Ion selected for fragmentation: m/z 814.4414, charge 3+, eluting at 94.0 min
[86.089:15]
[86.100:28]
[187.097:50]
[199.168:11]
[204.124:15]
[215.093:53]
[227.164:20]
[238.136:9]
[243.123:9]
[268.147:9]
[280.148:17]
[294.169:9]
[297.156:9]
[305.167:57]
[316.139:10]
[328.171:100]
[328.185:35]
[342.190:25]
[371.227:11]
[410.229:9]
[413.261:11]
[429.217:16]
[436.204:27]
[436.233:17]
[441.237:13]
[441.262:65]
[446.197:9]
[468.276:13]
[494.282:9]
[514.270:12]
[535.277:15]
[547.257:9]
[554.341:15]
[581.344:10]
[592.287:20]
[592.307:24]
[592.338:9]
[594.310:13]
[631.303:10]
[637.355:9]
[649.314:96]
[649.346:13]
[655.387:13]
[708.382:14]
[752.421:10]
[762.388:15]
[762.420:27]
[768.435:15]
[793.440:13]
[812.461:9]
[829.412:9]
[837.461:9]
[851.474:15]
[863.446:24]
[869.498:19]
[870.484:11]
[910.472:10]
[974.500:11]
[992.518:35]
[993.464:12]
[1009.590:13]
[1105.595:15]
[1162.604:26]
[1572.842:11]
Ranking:
1) DVLLLDVTPLSLGIETLGGVM[Carbamidomethyl]TK, probability 0.35
2) none of these, probability 0.65
Precursor neutral mass: 2440.302 Da
What each peak is:
268.15 y4++
592.31 y5+
649.35 y6+
762.42 y7+
992.52 y9+
1105.60 y10+
1162.60 y11+
1572.84 y15+
837.46 y16++
328.19 b3+
768.44 b7+
869.50 b8+
974.50 y9-H2O+
851.47 b8-H2O+
371.23 internal-LSLG

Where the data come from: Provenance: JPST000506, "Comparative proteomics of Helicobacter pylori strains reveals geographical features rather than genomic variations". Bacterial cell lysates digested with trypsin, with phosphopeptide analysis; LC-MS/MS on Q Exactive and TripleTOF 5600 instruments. Conditions of this sample: organism: Helicobacter pylori. Peptides were produced with trypsin as the protease.